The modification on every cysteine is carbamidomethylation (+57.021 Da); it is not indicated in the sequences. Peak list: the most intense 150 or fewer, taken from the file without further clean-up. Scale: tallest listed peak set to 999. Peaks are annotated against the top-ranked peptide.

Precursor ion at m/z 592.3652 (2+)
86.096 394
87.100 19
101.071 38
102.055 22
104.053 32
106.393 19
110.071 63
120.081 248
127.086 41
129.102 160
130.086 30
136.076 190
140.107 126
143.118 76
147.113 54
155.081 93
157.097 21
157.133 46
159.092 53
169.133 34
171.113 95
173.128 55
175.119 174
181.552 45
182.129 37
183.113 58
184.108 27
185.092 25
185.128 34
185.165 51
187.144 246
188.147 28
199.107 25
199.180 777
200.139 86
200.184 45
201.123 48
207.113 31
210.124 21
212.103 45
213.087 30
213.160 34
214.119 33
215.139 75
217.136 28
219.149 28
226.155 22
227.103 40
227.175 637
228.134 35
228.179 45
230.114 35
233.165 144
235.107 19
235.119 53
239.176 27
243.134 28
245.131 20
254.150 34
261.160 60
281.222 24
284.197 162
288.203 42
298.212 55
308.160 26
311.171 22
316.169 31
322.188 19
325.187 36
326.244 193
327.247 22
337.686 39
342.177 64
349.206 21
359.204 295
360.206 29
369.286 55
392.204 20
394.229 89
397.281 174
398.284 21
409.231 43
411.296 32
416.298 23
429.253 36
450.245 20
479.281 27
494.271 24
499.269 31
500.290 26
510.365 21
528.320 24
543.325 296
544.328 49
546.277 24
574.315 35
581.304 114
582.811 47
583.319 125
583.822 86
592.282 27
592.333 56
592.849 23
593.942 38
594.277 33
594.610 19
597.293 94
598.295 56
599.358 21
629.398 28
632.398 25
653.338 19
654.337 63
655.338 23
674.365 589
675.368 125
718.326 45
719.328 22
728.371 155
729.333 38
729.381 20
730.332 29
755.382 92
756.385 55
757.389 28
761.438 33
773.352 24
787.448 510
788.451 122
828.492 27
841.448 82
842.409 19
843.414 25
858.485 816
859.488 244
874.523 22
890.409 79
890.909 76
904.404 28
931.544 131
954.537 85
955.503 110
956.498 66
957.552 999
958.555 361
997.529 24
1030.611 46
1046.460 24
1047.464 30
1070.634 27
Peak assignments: y1 (175.119), y3 (359.204), y4 (543.325), y5 (674.365), y5^2 (337.686), y6 (787.448), y6^2 (394.229), y7 (858.485), y8 (957.552), y8^2 (479.281), y9 (1070.634), b2 (227.175), b3 (326.244), b4 (397.281), b5 (510.365), y3-17 (342.177), a2 (199.180), a4 (369.286), int. VA-28 (143.118), int. PS-28 (157.097), int. AL-28 (157.133), int. VA (171.113), int. PS (185.092), int. AL (185.128), int. IV-28 (185.165), int. IV (213.160), int. LM-28 (217.136), int. LM (245.131), int. IVA (284.197), int. MK(+56.03) (316.169), int. LMK(+56.03) (429.253), int. ALMK(+56.03) (500.290), immonium L/I (86.096), immonium M (104.053), immonium L/I 13C (87.100), a2 13C (200.184), b2 13C (228.179), b3 13C (327.247), y3 13C (360.206), b4 13C (398.284), y4 13C (544.328), y5 13C (675.368), y6 13C (788.451), y7 13C (859.488), y8 13C (958.555)
Ranked matches: {"LIVALMK(+56.03)PSR": "90%"}
Mods: propionylation on K7
Chemical formula: C54H98N14O13S
Calculated mass: 1182.7159 Da
Bonds covered: 8 of 9
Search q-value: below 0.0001
Precursor neutral mass: 1182.716 Da
Order taken from the database: P8-S9

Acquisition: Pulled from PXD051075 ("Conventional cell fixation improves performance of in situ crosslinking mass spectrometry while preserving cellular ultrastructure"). Species listed for the study: Escherichia coli and Homo sapiens. Sample details: strain: A549; material: cells; treatment: no fixation; dose: 1 mM labeling reagent; time: 30 min labeling; medium: Ham's F-12K with 10% FBS. Digestion: trypsin. The spectra come from Orbitrap Eclipse, and fragmentation was by HCD.